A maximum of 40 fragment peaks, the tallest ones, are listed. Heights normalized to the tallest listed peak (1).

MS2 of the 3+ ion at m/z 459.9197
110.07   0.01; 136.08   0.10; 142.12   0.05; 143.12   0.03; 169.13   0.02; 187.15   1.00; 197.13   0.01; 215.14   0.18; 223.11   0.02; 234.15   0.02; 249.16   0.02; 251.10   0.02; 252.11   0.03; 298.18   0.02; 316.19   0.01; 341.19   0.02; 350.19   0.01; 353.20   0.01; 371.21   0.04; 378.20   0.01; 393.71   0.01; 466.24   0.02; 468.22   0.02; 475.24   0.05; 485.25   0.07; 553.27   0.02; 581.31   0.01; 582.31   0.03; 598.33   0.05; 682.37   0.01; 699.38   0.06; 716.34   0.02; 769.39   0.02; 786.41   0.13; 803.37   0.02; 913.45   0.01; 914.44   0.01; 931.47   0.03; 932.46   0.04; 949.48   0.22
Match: TITIYSTINHSK (almost certain, 99%)
Mods: none
Calculated monoisotopic mass: 1376.7300 Da
Precursor mass error: +5.3 ppm
Share of listed intensity explained: 91%
Bond coverage: 9 of 11
Protein: SLAM family member 6 (SLAMF6, Q96DU3)
Neutral mass: 1376.737 Da
Peak identities:
y2: 234.15
y3: 371.21
y4: 485.25
y5: 598.33
y6: 699.38
y6²⁺: 350.19
y7: 786.41
y7²⁺: 393.71
y8: 949.48
y8²⁺: 475.24
y10²⁺: 582.31
b2: 215.14
b3: 316.19
y3-H2O: 353.20
y4-NH3: 468.22
y5-NH3: 581.31
y6-H2O²⁺: 341.19
y7-NH3: 769.39
y8-H2O: 931.47
y8-NH3: 932.46
y8-H2O²⁺: 466.24
b2-H2O: 197.13
b3-H2O: 298.18
a2: 187.15
int YS-CO: 223.11
int YS: 251.10
int NH: 252.11
int TIY: 378.20
immonium H: 110.07
immonium Y: 136.08

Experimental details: Source species: Homo sapiens. Fragmentation technique: HCD.